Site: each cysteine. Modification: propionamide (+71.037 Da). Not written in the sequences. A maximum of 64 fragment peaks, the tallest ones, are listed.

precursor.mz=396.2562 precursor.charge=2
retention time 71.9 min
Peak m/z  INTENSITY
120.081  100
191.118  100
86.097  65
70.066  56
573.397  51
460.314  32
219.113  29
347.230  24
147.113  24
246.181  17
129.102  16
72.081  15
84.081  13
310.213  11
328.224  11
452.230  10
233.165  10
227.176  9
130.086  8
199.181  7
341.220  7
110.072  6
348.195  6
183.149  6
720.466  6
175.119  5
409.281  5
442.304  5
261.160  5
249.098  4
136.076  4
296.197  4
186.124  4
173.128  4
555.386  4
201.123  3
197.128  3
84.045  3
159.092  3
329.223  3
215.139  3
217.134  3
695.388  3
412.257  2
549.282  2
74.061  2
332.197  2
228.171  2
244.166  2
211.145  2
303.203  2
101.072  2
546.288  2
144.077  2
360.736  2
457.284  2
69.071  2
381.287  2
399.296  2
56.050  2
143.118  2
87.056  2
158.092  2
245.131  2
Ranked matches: {"AFILTVK": "almost certain"}
Modified residues: none | Molecular formula: C39H66N8O9 | Calculated mass: 790.4953 Da | Mass error: +3.2 ppm | Explained intensity: 78% | Protein match: Calcineurin-binding protein cabin-1 (CABIN1, Q9Y6J0) | Precursor neutral mass: 790.498 Da | Residues the ladder does not order: none
Assignments: 147.113 -> y(1), 246.181 -> y(2), 347.230 -> y(3), 460.314 -> y(4), 573.397 -> y(5), 720.466 -> y(6), 360.736 -> y(6)^2, 219.113 -> b(2), 332.197 -> b(3), 129.102 -> y(1)-H2O, 130.086 -> y(1)-NH3, 228.171 -> y(2)-H2O, 329.223 -> y(3)-H2O, 442.304 -> y(4)-H2O, 555.386 -> y(5)-H2O, 191.118 -> a(2), 173.128 -> int. TV-CO, 197.128 -> int. LT-H2O, 199.181 -> int. IL-CO, 201.123 -> int. TV, 215.139 -> int. LT, 227.176 -> int. IL, 233.165 -> int. FI-CO, 261.160 -> int. FI, 310.213 -> int. ILT-H2O, 328.224 -> int. ILT, 72.081 -> imm V, 74.061 -> imm T, 84.081 -> imm K-NH3, 86.097 -> imm L/I, 120.081 -> imm F

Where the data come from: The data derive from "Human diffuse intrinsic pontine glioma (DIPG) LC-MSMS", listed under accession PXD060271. The sample is from Homo sapiens. The protease here was trypsin. Fragment spectra were generated by HCD and measured on Q Exactive HF.